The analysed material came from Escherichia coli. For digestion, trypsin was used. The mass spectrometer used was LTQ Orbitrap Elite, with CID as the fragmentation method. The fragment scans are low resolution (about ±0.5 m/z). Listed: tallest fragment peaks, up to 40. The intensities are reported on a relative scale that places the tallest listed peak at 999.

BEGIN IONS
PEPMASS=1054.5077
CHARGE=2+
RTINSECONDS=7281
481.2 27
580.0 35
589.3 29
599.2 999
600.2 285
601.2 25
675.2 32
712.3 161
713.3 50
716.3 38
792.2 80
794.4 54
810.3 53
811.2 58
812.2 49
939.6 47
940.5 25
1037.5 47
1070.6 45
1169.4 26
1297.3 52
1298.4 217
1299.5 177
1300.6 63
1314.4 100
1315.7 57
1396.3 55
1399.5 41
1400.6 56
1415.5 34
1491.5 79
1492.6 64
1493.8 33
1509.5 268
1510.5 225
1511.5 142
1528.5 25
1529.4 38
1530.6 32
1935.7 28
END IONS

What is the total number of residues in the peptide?
A total of 20 residues.

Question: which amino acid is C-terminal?
Arginine, R.

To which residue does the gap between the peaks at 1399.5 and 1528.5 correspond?
The difference is 129.0, which corresponds to glutamate (E), residue mass 129.0.

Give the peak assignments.
- 599.2: y7+
- 712.3: y8+ +I
- 811.2: y9+ +V
- 1070.6: y11+ +MQ
- 1298.4: y13+ +PM
- 1399.5: y14+ +T
- 1528.5: y15+ +E
- 481.2: b4+
- 580.0: b5+ +V
- 810.3: b7+ +ET
- 1169.4: b10+ +PMM
- 1297.3: b11+ +Q
- 1396.3: b12+ +V
- 1509.5: b13+ +I
- 794.4: y9-NH3+
- 792.2: b7-H2O+
- 1491.5: b13-H2O+
- 600.2: y7+ 13C
- 713.3: y8+ 13C
- 1299.5: y13+ 13C
- 1510.5: b13+ 13C

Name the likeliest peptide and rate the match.
GFM(ox)EVETPMMQVIPGGAAAR (98%)

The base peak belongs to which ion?
m/z 599.2, ion y7+, the last 7 residues (PGGAAAR), charge 1+.

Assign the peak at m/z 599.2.
m/z 599.2 is y7+: the last 7 residues (PGGAAAR), charge 1+.

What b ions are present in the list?
b4, b5, b7, b10, b11, b12 and b13.